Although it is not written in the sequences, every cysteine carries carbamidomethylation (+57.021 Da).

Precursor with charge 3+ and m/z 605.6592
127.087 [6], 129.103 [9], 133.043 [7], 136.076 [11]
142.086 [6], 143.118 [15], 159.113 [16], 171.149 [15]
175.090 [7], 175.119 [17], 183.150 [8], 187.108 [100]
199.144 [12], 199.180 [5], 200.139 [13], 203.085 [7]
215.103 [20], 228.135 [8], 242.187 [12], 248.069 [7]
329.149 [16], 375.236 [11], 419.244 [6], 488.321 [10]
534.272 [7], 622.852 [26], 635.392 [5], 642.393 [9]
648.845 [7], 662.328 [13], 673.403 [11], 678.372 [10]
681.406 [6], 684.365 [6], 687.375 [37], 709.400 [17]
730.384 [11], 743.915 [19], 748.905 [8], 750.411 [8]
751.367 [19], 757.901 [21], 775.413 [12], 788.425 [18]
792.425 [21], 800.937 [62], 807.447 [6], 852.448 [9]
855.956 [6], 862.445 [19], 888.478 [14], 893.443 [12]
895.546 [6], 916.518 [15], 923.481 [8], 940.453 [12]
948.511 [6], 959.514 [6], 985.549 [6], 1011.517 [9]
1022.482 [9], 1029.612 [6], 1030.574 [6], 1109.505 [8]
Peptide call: DVNLESQLKDGQITVR (confidence 99%)
Mods: none | Elemental formula: C76H131N23O28 | Theoretical neutral mass: 1813.9534 Da | Error: +1.3 ppm | Intensity explained: 50%
Assignments:
- y1, 175.119
- y3, 375.236
- y4, 488.321
- y6, 673.403
- y7, 788.425
- y8, 916.518
- y9, 1029.612
- y11++, 622.852
- y12++, 687.375
- y13++, 743.915
- y14++, 800.937
- b2, 215.103
- b3, 329.149
- y12-H2O++, 678.372
- y14-NH3++, 792.425
- a2, 187.108
- internal-NL-CO, 200.139
- internal-NL, 228.135
- internal-LK, 242.187

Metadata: Sample details: organism: Synechococcus; treatment: cyanophage infection. Protein cleavage by trypsin. How were the spectra acquired? On Q Exactive, using HCD.